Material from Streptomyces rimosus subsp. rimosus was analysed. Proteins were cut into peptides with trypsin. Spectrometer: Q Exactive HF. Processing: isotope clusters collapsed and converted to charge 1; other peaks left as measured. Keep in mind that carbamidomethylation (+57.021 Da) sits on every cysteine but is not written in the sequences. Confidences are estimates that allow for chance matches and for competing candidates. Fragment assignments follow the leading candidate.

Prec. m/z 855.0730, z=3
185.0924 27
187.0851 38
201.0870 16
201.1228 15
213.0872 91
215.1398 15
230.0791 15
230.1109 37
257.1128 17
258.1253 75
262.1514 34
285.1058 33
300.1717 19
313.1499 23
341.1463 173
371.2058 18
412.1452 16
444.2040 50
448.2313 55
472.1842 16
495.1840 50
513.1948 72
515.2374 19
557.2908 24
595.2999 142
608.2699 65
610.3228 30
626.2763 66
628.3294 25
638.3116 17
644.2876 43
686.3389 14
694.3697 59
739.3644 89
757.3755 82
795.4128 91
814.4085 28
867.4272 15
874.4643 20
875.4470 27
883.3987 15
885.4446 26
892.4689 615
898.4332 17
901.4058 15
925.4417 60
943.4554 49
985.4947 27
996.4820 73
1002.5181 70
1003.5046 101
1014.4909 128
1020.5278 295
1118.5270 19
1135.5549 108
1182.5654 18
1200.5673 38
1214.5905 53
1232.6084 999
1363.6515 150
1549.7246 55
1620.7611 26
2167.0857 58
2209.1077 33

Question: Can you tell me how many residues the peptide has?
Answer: 22 residues in total.

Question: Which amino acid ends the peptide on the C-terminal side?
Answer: That is arginine (R).

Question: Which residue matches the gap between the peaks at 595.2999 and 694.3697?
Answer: It works out to 99.0698, which fits valine (V) (residue mass 99.0684).

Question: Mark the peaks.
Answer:
mz,ion
1232.6084,y10
892.4689,y7
1020.5278,y8
341.1463,PDQ internal
1363.6515,y11
595.2999,y4
1014.4909,b10
1135.5549,y9
1003.5046,y8-NH3
213.0872,PD internal
795.4128,y6
739.3644,b8-H2O
757.3755,b8
258.1253,WA internal
996.4820,b10-H2O
513.1948,b6-H2O
1002.5181,y8-H2O
626.2763,b7-H2O
925.4417,b9-H2O
694.3697,y5
448.2313,y3
1549.7246,y12
1214.5905,y10-H2O
444.2040,WAW internal
943.4554,b9
644.2876,b7
1200.5673,b11
230.1109,a3
262.1514,y2
185.0924,PD-CO internal
875.4470,y7-NH3
1620.7611,y13
557.2908,LWAW internal
874.4643,y7-H2O
1118.5270,y9-NH3
300.1717,LW internal
1182.5654,b11-H2O
371.2058,LWA internal
638.3116,PDQPTV internal
472.1842,MPDQ internal
201.0870,b2
412.1452,b5-H2O
230.0791,GGD internal
215.1398,TL internal
201.1228,TV internal

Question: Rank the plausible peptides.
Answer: EAGGDTLLWAWMPDQPTVFWSR, 99%

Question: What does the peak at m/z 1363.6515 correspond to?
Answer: It is y11 at m/z 1363.6515: the last 11 residues (MPDQPTVFWSR), charge 1+.

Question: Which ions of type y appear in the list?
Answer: y2, y3, y4, y5, y6, y7, y8, y9, y10, y11, y12 and y13.

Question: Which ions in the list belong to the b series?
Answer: b2, b7, b8, b9, b10 and b11.

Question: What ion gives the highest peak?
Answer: The peak at m/z 1232.6084 is y10: the last 10 residues (PDQPTVFWSR), charge 1+.